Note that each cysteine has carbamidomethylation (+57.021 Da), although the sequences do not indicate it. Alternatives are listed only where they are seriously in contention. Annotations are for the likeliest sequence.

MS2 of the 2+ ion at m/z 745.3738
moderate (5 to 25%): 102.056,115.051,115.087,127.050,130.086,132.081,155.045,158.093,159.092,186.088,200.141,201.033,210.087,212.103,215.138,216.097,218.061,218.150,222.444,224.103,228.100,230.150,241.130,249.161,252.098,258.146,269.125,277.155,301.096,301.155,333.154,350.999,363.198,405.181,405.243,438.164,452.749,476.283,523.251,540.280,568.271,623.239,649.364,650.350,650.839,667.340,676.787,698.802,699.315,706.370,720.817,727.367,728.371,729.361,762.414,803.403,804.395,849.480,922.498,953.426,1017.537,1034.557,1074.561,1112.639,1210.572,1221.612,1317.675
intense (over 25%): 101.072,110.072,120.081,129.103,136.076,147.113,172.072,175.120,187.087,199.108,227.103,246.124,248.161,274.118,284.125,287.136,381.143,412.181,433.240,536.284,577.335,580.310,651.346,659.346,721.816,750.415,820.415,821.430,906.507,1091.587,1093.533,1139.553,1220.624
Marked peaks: 147.113 y1, 248.161 y2, 433.240 y4, 580.310 y5, 651.346 y6, 750.415 y7, 849.480 y8, 906.507 y9, 1034.557 y10, 1091.587 y11, 1220.624 y12, 1317.675 y13, 659.346 y13 2+, 172.072 b2, 269.125 b3, 129.103 y1-H2O, 130.086 y1-NH3, 230.150 y2-H2O, 1017.537 y10-NH3, 1074.561 y11-NH3, 155.045 b2-NH3, 252.098 b3-NH3, 381.143 b4-NH3, 438.164 b5-NH3, 623.239 b7-NH3, 241.130 a3, 284.125 internal PEG, 287.136 internal GQT, 333.154 internal FGQ, 412.181 internal PEGQ, 568.271 internal PEGQGV, 101.072 imm(Q), 102.056 imm(E), 120.081 imm(F)
Possible identities:
1. GNPEGQGVVAFGQTK at M+1: 0.90
PTMs: none; Molecular formula: C64H101N19O22; Intensity explained: 43%; Organism: Homo sapiens

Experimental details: Sample source (organism): Homo sapiens. The sample: material: liver tissue; method: LC-MS/MS, Q Exactive HF. Digested with trypsin. Fragmentation method: HCD.